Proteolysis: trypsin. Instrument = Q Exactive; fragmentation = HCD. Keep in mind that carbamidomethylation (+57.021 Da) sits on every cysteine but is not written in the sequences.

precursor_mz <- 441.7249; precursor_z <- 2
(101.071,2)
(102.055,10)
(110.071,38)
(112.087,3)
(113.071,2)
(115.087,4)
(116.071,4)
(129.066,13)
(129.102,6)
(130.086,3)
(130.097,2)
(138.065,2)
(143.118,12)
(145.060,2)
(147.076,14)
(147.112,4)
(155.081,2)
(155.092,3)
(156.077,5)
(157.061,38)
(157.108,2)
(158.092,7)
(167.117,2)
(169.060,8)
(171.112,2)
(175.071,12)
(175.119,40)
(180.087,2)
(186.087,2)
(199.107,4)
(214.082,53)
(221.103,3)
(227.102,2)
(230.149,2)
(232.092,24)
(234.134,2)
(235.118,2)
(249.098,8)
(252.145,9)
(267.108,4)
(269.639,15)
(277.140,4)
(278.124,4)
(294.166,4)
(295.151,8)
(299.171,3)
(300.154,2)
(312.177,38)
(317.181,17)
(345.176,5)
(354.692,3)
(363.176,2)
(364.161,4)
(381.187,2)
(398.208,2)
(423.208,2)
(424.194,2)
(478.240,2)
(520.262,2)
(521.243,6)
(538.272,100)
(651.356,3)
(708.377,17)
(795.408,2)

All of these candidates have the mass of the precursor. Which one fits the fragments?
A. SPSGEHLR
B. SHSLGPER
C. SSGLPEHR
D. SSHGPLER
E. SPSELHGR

Final answer: C, SSGLPEHR. Matches among the b and y ions: 3 for A, 3 for B, 12 for C, 6 for D and 3 for E.

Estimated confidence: 0.99
Assigned peaks: [(102.06, "E immonium"), (110.07, "H immonium"), (112.09, "R-NH3 immonium"), (143.12, "int(GL-CO)"), (145.06, "int(SG)"), (147.08, "a2"), (157.06, "b2-H2O"), (157.11, "y1-H2O"), (158.09, "y1-NH3"), (171.11, "int(GL)"), (175.07, "b2"), (175.12, "y1"), (199.11, "int(PE-CO)"), (214.08, "b3-H2O"), (227.10, "int(PE)"), (232.09, "b3"), (249.10, "int(EH-H2O)"), (267.11, "int(EH)"), (269.64, "y4++"), (294.17, "y2-H2O"), (295.15, "y2-NH3"), (312.18, "y2"), (317.18, "a4"), (345.18, "b4"), (354.69, "y6++"), (364.16, "int(PEH)"), (398.21, "y7++"), (423.21, "y3-H2O"), (424.19, "y3-NH3"), (520.26, "y4-H2O"), (521.24, "y4-NH3"), (538.27, "y4"), (651.36, "y5"), (708.38, "y6"), (795.41, "y7")]